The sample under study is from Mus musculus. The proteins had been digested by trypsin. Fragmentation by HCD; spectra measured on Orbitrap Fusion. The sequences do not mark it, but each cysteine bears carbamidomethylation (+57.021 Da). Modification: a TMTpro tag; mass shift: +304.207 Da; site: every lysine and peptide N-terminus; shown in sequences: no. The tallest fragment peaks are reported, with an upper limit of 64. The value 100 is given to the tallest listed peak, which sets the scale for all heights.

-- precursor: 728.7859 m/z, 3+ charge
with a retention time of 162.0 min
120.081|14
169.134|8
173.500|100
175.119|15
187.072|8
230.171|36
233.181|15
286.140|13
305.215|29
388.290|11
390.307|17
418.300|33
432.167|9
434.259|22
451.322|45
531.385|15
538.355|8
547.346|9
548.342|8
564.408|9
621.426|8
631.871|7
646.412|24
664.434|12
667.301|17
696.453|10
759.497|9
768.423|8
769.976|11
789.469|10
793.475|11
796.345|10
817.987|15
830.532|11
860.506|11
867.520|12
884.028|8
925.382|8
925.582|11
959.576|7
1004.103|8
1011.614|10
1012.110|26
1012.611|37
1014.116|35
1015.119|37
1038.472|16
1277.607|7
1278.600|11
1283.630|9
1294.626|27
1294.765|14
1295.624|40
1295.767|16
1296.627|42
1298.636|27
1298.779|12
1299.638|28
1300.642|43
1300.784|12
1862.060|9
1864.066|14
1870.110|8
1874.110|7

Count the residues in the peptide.
11 amino acid residues.

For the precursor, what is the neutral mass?
Using (m/z − 1.00728) × 3, the mass is 2183.336 Da.

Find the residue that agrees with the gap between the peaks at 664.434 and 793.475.
It works out to 129.041, which fits glutamate (E) (residue mass 129.043).

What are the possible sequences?
1) LLDIAEKENVK [very high]

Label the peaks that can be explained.
451.322 (y1), 664.434 (y3), 793.475 (y4), 769.976 (y8++), 884.028 (y10++), 418.300 (b1), 531.385 (b2), 646.412 (b3), 759.497 (b4), 830.532 (b5), 959.576 (b6), 817.987 (b9++), 867.520 (b10++), 390.307 (a1), 305.215 (intact tag)
Probable second peptide in the scan: LLEEAFNCR, charge 2, m/z 728.38; its peaks: 175.119 (y1), 667.301 (y5), 789.469 (b4), 796.345 (y6), 860.506 (b5), 925.382 (y7), 1038.472 (y8)